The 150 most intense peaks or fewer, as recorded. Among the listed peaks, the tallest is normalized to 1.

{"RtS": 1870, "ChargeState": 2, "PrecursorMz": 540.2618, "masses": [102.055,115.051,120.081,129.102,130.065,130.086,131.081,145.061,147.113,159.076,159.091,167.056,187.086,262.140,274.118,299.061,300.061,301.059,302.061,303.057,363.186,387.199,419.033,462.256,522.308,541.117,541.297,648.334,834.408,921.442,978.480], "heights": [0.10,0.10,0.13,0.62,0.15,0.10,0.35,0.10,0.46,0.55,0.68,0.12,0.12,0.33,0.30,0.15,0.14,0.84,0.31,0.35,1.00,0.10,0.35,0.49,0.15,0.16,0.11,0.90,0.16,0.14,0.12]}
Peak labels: y1 at 147.113; y2 at 262.140; y3 at 363.186; y4 at 462.256; y5 at 648.334; y6 at 834.408; y7 at 921.442; b2 at 159.076; y1-H2O at 129.102; y1-NH3 at 130.086; a2 at 131.081; int GS at 145.061; int SW at 274.118; Imm-W at 159.091
ID: TGSWWVTDK (very strong, 99%)
Bond coverage: 7 of 8
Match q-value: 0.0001
Measured neutral mass: 1078.509 Da

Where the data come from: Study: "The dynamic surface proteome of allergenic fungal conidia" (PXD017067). Proteolysis was carried out with trypsin. These spectra were measured on Q Exactive.